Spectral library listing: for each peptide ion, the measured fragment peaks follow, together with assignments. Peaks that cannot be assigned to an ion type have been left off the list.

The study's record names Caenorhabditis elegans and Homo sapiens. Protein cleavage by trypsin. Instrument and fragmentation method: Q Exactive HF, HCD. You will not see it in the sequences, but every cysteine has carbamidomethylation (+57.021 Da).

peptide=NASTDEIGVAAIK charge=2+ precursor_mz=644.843
129.102 99 y1-H2O+
130.087 94 y1-NH3+
141.066 351 AS-H2O internal
143.081 40 AA internal
147.113 192 y1+
158.092 999 a2+
159.076 53 AS internal
161.092 33 ST-CO internal
169.061 87 b2-NH3+
171.076 74 ST-H2O internal
186.087 712 b2+
189.087 40 ST internal
217.081 44 TD internal
228.134 51 GVA internal
245.077 86 DE internal
255.110 118 b3-H2O+
256.092 52 b3-NH3+
260.197 111 y2+
273.120 70 b3+
286.104 34 STD-H2O internal
299.172 111 GVAA internal
304.114 28 STD internal
328.114 31 TDE-H2O internal
331.235 136 y3+
346.124 38 TDE internal
402.271 287 y4+
433.155 54 STDE internal
501.340 48 y5+
558.361 343 y6+
671.448 178 y7+
782.476 37 y8-H2O+
800.492 98 y8+
915.515 165 y9+
1016.558 171 y10+
1103.594 247 y11+
Confidence: almost certain

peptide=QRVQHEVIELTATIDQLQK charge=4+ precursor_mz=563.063
173.092 65 TA internal
187.144 267 LT-CO internal
197.129 100 LT-H2O internal
215.139 142 LT internal
225.124 73 IE-H2O internal
242.150 58 QL internal
243.134 106 IE internal
244.093 231 DQ internal
257.161 100 y2-H2O+
258.145 183 y2-NH3+
275.172 98 y2+
325.179 155 b5++
357.177 167 IDQ internal
381.190 55 b6-NH3++
388.256 115 y3+
389.702 793 b6++
430.233 55 b7-H2O++
430.723 72 b7-NH3++
439.236 890 b7++
495.778 439 b8++
499.288 107 y4-NH3+
512.297 125 b4+
516.310 115 y4+
551.291 87 b9-H2O++
551.791 113 b9-NH3++
560.299 999 b9++
614.319 59 y5-NH3+
616.842 178 b10++
631.341 470 y5+
649.351 147 b5+
658.361 322 b11-H2O++
667.367 94 b11++
693.875 59 b12-H2O++
744.421 226 y6+
778.398 111 b6+
845.473 162 y7+
877.468 123 b7+
916.506 75 y8+
990.549 67 b8+
1119.593 93 b9+
Confidence: almost certain

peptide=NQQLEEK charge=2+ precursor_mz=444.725
84.045 457 immonium E-H2O
84.081 713 immonium K-NH3
86.097 559 immonium L/I
87.056 684 a1+
101.071 341 immonium Q
102.055 551 immonium E
129.102 999 y1-H2O+
130.087 515 y1-NH3+
147.113 982 y1+
215.113 137 a2+
226.083 467 b2-NH3+
243.109 242 b2+
258.145 588 y2-H2O+
276.155 503 y2+
315.164 314 y5-NH3++
378.698 216 y6-H2O++
387.188 486 y3-H2O+
405.197 215 y3+
518.284 403 y4+
628.328 158 y5-H2O+
629.315 235 y5-NH3+
646.340 154 y5+
Confidence: almost certain